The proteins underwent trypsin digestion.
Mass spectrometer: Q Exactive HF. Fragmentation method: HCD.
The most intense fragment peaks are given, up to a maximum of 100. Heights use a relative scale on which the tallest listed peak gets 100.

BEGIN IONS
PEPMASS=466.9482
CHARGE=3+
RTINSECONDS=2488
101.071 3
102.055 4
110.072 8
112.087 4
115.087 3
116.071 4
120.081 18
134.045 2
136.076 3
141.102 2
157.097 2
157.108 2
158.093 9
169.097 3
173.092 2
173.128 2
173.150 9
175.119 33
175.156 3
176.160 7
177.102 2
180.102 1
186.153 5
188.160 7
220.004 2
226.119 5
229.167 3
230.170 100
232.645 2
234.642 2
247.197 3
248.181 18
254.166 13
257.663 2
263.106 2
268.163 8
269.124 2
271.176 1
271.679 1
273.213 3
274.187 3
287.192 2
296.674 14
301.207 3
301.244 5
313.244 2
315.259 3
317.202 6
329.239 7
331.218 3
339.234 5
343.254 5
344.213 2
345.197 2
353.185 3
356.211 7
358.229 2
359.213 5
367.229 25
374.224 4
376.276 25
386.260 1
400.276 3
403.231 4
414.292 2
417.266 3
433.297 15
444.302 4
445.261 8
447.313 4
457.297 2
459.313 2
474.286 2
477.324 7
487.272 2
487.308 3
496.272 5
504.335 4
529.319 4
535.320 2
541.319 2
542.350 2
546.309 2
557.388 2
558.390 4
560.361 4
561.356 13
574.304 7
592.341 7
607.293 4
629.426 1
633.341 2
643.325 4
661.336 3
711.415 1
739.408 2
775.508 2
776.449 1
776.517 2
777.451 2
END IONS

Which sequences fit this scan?
1) (tmt)-HPAGFVGAGK(tmt) (confidence 99%)

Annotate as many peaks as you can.
376.28: y(1), 433.30: y(2), 504.34: y(3), 561.36: y(4), 367.23: b(1), 232.65: b(2)++, 535.32: b(3), 268.16: b(3)++, 592.34: b(4), 296.67: b(4)++, 739.41: b(5), 487.31: y(3)-NH3, 339.23: a(1), 711.42: a(5), 226.12: internal PAG, 110.07: imm(H), 120.08: imm(F), 230.17: tag ion

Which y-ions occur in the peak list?
y1, y2, y3 and y4.

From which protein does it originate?
N-acetylneuraminate lyase (EHUX00137_LOCUS22839, A0A7S3SMW6), residues 267 to 276 (not unique: other genes encoding it, 1).

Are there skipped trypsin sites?
No, none.